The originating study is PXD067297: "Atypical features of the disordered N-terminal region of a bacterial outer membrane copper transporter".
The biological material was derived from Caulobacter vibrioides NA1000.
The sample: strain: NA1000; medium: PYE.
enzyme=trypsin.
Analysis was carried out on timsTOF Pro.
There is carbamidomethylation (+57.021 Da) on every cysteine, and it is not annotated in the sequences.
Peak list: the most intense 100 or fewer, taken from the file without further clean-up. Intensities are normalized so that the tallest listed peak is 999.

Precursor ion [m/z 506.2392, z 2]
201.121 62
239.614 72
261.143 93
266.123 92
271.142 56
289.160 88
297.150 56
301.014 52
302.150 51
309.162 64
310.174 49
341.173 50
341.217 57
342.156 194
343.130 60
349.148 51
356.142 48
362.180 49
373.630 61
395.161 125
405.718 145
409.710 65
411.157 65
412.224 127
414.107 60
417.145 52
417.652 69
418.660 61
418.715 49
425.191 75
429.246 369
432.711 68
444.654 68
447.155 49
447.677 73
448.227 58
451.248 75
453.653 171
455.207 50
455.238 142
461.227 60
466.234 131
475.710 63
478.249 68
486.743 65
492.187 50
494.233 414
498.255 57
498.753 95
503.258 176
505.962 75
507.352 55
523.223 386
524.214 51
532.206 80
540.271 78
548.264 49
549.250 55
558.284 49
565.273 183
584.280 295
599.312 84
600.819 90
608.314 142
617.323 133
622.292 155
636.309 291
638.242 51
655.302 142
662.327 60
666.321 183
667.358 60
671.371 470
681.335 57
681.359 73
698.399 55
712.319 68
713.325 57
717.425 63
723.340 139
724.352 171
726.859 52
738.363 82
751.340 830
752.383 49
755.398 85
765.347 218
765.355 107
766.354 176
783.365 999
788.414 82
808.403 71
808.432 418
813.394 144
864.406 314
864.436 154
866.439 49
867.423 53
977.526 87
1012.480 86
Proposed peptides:
1) DIAGHAGEIE: firm, 99%
Modifications: none
Chemical formula: C42H66N12O17
Theoretical neutral mass: 1010.4669 Da
Error: -3.0 ppm
Protein: Valine--tRNA ligase (valS, Q9A8N3)
Position in protein: 849-858
Identified fragments: 261.143 y2, 655.302 y6, 712.319 y7, 783.365 y8, 494.233 b5, 565.273 b6, 622.292 b7, 751.340 b8, 864.406 b9, 432.711 b9++, 765.355 y8-H2O, 201.121 a2, 723.340 a8, 266.123 int AGH, 713.325 y7 iso1